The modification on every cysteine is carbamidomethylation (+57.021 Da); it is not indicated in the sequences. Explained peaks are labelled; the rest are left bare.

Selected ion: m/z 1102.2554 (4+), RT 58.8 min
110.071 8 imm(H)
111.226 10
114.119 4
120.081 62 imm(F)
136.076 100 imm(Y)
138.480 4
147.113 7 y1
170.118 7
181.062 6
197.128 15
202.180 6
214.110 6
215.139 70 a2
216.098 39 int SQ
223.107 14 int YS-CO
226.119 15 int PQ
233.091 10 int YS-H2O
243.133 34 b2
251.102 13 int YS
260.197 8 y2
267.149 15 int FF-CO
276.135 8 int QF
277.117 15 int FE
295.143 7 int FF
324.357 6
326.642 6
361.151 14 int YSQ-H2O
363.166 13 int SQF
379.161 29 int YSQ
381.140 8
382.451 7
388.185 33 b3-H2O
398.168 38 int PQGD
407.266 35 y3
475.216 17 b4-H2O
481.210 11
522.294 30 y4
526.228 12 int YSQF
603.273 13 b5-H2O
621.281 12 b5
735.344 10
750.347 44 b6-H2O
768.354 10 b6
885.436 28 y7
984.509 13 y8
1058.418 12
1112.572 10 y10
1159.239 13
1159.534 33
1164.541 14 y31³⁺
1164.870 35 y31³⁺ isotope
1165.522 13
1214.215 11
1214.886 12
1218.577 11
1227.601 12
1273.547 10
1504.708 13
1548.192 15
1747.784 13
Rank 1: EIYSQFFPQGDSTTYAHFLFNAFDTDHNGAVSFEDFIK (0.90)
Modifications: none
Intensity explained: 75%
Protein match: Kv channel-interacting protein 4 (KCNIP4, Q6PIL6)
Position in protein: 110-147
Organism: Homo sapiens

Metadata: The sample was obtained from Homo sapiens. The digestion used trypsin. The method of fragmentation was HCD.